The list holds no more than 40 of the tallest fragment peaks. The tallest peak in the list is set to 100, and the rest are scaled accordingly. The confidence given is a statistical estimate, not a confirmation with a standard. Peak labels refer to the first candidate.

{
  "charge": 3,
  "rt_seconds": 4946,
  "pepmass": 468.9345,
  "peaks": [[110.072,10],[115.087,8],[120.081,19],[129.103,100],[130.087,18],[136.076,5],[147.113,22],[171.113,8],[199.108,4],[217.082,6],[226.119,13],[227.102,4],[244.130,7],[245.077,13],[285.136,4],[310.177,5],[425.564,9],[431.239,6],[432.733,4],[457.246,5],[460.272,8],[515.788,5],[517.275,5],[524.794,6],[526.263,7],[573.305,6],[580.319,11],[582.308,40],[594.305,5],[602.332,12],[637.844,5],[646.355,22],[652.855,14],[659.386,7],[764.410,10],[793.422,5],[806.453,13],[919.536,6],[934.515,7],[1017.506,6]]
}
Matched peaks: y1 +K (147.113) | y5 (659.386) | y6 +F (806.453) | y7 +L (919.536) | y7^2 (460.272) | y8^2 +E (524.794) | y9^2 +N[Deamidated] (582.308) | y10^2 +K (646.355) | y10^3 (431.239) | b8^2 (515.788) | y1-H2O (129.103) | y1-NH3 (130.087) | y2-H2O (244.130) | y9-H2O^2 (573.305) | y10-NH3^2 (637.844) | imm F (120.081)
Sequence: LKN[Deamidated]ELFQRLDK
ID confidence: high, 99%
Alternatives: n/a
Bond coverage: 8 of 10 | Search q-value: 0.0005 | Protein: Hydroxyacyl-coenzyme A dehydrogenase, mitochondrial (Hadh, Q61425) | Organism: Mus musculus | Measured neutral mass: 1403.782 Da | Residues whose order the peaks leave open: Q7-R8, L9-D10

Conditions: Species sampled: Mus musculus. Sample conditions: material: primary hepatocytes; genotype: liver-specific Cluh knockout. Cleavage enzyme: trypsin. How were the spectra acquired? On Q Exactive, using HCD.